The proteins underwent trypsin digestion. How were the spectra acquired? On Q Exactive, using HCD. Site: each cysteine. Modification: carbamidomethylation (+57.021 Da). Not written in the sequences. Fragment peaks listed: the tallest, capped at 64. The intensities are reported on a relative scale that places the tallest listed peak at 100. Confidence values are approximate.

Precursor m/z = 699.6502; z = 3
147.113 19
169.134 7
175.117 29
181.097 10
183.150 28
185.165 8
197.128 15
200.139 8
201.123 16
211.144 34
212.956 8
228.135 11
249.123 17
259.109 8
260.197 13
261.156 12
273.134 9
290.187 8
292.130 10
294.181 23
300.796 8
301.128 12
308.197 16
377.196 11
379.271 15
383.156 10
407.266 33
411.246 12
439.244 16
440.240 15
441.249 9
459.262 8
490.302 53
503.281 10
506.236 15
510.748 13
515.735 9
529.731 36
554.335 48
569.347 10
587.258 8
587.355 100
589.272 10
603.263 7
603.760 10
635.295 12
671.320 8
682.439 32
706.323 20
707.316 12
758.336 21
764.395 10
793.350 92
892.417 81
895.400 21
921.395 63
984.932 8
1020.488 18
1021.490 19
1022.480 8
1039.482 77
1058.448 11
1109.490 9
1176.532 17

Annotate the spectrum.
175.117 y1; 377.196 y3; 506.236 y4; 529.731 b10 2+; 603.263 b11 2+; 603.760 b11 2+ isotope; 706.323 y6; 758.336 b8; 793.350 y7; 892.417 y8; 921.395 b9; 984.932 y18 2+; 1021.490 y9-H2O; 1022.480 y9-NH3; 1039.482 y9; 1058.448 b10; 1176.532 y10

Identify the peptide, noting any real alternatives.
KGEADGAEYHFVSAEEMAR (confidence 99%)

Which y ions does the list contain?
y1, y3, y4, y6, y7, y8, y9, y10 and y18.

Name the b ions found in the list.
b8, b9, b10 and b11.

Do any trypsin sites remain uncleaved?
It contains 1, located after K1.